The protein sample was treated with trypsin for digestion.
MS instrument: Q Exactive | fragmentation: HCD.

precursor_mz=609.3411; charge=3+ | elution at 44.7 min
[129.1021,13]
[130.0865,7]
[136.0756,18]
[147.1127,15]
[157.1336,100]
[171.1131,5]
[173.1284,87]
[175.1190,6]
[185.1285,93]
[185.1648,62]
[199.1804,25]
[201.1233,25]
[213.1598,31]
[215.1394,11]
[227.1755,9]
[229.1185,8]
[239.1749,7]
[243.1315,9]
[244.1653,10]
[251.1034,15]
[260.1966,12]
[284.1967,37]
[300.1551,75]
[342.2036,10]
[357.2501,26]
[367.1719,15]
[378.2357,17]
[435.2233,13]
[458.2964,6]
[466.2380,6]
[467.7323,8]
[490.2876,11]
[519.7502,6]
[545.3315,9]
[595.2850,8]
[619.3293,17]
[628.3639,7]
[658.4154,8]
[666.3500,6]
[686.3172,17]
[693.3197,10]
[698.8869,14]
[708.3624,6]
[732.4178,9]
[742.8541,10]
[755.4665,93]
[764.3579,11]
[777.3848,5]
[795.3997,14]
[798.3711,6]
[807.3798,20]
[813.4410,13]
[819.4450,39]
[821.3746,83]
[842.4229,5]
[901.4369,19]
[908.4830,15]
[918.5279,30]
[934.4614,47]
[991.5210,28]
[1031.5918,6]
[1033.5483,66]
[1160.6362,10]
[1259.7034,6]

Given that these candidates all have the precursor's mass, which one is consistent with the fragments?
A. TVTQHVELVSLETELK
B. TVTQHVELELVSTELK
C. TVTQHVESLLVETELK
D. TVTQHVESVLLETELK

A, TVTQHVELVSLETELK. Matched b and y ion counts: 15 for A, 13 for B, 12 for C and 13 for D.

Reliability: 90%
Peaks accounted for: y1 +K at 147.1127; y2 +L at 260.1966; y4 +TE at 490.2876; y5 +E at 619.3293; y6 +L at 732.4178; y7 +S at 819.4450; y9 +LV at 1031.5918; y10 +E at 1160.6362; y11 +V at 1259.7034; y12^2 +H at 698.8869; y14^2 +TQ at 813.4410; b2 +TV at 201.1233; b6 at 666.3500; b7 +E at 795.3997; b8 +L at 908.4830; y1-H2O at 129.1021; y1-NH3 at 130.0865; b7-H2O at 777.3848; a2 at 173.1284; int VEL at 342.2036; int TQH at 367.1719; int VTQH at 466.2380